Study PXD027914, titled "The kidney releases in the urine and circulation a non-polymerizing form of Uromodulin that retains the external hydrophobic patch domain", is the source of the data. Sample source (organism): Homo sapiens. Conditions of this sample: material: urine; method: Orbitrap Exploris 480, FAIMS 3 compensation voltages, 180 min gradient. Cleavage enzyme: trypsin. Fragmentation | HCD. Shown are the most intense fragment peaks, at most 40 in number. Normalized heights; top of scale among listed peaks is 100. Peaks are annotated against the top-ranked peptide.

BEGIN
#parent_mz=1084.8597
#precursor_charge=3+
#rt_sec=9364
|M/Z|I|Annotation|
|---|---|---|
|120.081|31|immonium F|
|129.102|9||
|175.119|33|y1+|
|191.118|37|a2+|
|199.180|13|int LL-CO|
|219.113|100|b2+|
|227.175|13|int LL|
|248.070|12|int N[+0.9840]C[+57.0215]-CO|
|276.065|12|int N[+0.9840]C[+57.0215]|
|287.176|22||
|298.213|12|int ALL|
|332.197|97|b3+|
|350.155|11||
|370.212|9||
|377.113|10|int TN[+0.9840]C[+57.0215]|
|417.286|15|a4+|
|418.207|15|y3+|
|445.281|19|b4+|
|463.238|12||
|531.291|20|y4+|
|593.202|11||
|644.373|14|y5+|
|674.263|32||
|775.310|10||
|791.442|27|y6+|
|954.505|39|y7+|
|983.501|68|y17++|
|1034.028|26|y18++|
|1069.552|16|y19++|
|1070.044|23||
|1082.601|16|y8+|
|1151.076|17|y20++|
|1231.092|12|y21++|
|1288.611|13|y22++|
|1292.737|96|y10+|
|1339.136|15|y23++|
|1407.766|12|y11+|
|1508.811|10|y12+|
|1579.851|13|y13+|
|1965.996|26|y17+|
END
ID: FALLMTN[+0.9840]C[+57.0215]YATPSSN[+0.9840]ATDPLKYFIIQDR (very high, 99%)
Molecular formula: C146H222N34O46S2 | Calculated mass: 3251.5519 Da | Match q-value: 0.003 | Organism: Homo sapiens | Measured neutral mass: 3251.557 Da | Residues the ladder does not order: F1-A2, P12-N15, P19-L20, Q26-D27